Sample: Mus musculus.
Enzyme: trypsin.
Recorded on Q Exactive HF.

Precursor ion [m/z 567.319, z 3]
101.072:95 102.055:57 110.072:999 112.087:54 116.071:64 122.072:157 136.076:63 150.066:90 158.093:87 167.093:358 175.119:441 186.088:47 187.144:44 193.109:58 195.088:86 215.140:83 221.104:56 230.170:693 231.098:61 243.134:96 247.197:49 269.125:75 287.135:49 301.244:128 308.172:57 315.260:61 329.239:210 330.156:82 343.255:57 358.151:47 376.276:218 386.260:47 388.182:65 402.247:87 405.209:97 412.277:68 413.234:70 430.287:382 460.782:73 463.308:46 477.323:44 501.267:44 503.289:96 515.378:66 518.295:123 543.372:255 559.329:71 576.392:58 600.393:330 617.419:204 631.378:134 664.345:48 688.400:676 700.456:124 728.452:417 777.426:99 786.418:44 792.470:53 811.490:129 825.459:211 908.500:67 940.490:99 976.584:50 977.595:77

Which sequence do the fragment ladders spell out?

At charge 3+, a precursor m/z of 567.319 gives a neutral mass of 1698.935 Da.

y series, C-terminal residue first, counted from water plus a proton (19.018):
y1 175.119: +156.101 = R
y3 405.209: +230.090 = a gap that fits E + T, or M + V (order open)
y4 518.295: +113.086 = L/I
y5 631.378: +113.083 = L/I
y6 688.400: +57.022 = G
y7 825.459: +137.059 = H
Gap between the last y ion and the whole peptide (MH+): 874.48 = unidentified residues

b ladder as read from the N-terminus, with a proton (1.007) as the base:
b1 329.239: +328.232 = V with the terminal +229.16
b2 430.287: +101.048 = T
b3 543.372: +113.085 = L/I
b4 600.393: +57.021 = G
b5 728.452: +128.059 = Q

Across the two ladders, b 728.452 to the complement of y 825.459: 147.04 = M(+15.99)

These steps get as far as (+229.16)-VTLGQM(+15.99)HGLL{230.090}R, leaving the gaps open. L stands for leucine or isoleucine, which have the same mass.

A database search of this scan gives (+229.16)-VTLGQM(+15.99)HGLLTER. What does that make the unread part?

The gap of 230.090 is TE, calculated 230.090.
The peptide's calculated mass is 1698.929 Da.

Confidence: 0.99
Identified fragments: 175.119 = y1, 405.209 = y3, 518.295 = y4, 631.378 = y5, 688.400 = y6, 825.459 = y7, 413.234 = y7++, 329.239 = b1, 430.287 = b2, 543.372 = b3, 600.393 = b4, 728.452 = b5, 158.093 = y1-NH3, 287.135 = y2-NH3, 388.182 = y3-NH3, 501.267 = y4-NH3, 908.500 = y8-CH4SO, 412.277 = b2-H2O, 811.490 = b6-CH4SO, 301.244 = a1, 515.378 = a3, 700.456 = a5, 167.093 = internal HG-CO, 186.088 = internal GQ, 187.144 = internal TL-CO, 195.088 = internal HG, 215.140 = internal TL, 231.098 = internal TE, 308.172 = internal HGL, 101.072 = immonium Q, 102.055 = immonium E, 110.072 = immonium H, 112.087 = immonium R-NH3, 230.170 = intact tag